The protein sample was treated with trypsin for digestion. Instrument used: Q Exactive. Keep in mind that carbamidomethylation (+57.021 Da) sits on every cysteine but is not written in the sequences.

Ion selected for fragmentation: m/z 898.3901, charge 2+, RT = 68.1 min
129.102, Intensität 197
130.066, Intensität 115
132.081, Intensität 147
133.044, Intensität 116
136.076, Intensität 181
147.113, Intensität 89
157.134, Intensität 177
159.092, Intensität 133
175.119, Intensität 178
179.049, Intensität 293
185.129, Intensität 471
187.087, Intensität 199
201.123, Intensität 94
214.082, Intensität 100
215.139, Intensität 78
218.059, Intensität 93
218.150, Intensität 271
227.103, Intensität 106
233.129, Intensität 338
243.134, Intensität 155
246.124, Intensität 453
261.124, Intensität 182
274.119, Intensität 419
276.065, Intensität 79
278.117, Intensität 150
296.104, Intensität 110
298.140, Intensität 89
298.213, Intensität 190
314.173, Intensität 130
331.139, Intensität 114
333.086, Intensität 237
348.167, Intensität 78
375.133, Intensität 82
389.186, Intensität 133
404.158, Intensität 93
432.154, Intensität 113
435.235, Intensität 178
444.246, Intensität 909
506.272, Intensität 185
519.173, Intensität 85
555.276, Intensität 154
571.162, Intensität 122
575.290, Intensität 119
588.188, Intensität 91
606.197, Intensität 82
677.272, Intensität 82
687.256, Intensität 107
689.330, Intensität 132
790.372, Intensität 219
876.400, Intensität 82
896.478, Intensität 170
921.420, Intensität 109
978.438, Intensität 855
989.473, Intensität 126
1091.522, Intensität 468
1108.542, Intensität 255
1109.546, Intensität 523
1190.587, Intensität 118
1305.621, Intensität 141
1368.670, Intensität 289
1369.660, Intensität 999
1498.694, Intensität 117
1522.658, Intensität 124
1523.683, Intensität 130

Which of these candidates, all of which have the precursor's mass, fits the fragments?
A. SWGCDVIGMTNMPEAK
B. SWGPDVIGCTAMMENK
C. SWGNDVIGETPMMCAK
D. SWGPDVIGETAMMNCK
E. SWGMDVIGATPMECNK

SWGCDVIGMTNMPEAK, choice A. Series b and y, matched ions: 15 for A, 4 for B, 5 for C, 4 for D and 4 for E.

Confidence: 90%
Fragment matches: 444.246 [y4], 978.438 [y9], 1091.522 [y10], 246.124 [a2], 274.119 [b2], 218.150 [y2], 333.086 [internal GCD], 790.372 [y7], 129.102 [y1-H2O], 1305.621 [y12], 159.092 [imm. W], 689.330 [y6], 1522.658 [y14], 575.290 [y5], 1190.587 [y11], 133.044 [imm. C(cam)], 331.139 [b3], 432.154 [internal GCDV], 921.420 [y8], 687.256 [b6-H2O], 201.123 [y2-NH3], 404.158 [internal GMTN], 588.188 [b5-H2O], 147.113 [y1], 298.140 [internal PEA], 375.133 [internal CDV], 606.197 [b5]